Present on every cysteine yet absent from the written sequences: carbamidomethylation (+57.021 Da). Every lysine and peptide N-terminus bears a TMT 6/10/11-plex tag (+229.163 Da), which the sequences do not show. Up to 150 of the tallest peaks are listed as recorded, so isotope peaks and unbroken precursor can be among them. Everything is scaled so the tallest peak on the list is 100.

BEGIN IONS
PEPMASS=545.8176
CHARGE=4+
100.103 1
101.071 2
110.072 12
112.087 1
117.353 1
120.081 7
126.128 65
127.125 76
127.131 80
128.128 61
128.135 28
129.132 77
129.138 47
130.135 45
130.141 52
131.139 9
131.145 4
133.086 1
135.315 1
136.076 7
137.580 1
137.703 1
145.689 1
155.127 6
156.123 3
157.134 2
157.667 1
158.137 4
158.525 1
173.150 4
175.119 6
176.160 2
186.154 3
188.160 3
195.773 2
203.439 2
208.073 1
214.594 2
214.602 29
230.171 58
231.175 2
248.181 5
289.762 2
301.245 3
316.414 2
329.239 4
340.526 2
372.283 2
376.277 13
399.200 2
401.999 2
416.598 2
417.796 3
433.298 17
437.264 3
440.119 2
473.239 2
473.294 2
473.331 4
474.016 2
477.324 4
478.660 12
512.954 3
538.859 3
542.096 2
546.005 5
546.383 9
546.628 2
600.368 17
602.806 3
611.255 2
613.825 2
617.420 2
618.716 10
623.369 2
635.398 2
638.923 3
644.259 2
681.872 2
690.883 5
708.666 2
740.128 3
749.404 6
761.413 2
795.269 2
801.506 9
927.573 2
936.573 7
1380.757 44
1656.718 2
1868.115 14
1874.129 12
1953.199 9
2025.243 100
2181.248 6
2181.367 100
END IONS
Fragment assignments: 376.28 = y1 | 433.30 = y2 | 617.42 = y4 | 801.51 = y6 | 600.37 = b3 | 681.87 = b7-17(2+) | 112.09 = immonium R-17 | 120.08 = immonium F | 230.17 = whole tag | 126.13 = reporter ion | 127.13 = reporter ion | 127.13 = reporter ion | 128.13 = reporter ion | 128.14 = reporter ion | 129.13 = reporter ion | 129.14 = reporter ion | 130.14 = reporter ion | 130.14 = reporter ion | 131.14 = reporter ion | 131.15 = reporter ion | 231.18 = whole tag M+1
Top candidate: RVDFCKDPSAIGK 0.90
Modifications: only the fixed ones | Mass error: +1.0 ppm | Precursor neutral mass: 2179.241 Da

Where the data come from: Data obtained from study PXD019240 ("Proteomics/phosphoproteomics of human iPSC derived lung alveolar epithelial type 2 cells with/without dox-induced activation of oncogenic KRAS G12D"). Sample: Homo sapiens. Human iPSC-derived alveolar epithelial type 2 cells (iAEC2s) engineered with a doxycycline-inducible oncogenic KRAS G12D cassette were used to model the earliest events of lung adenocarcinoma initiation. Dox-exposed and vehicle-exposed cells were compared by TMT-labelled deep proteomics and phosphoproteomics; all eight samples were pooled in one TMT set, so every run holds both conditions. Experimental condition: strain: iPSC line with NKX2-1 GFP and SFTPC tdTomato reporters; material: iPSC-derived alveolar epithelial type 2 cells; genotype: doxycycline-inducible KRAS G12D in AAVS1; extract: whole proteome; tmt mix: doxycycline vs vehicle. Protein cleavage by trypsin. Acquisition was done on Q Exactive HF-X. Where isotope peaks gave a fragment's charge, it was converted to its singly charged m/z.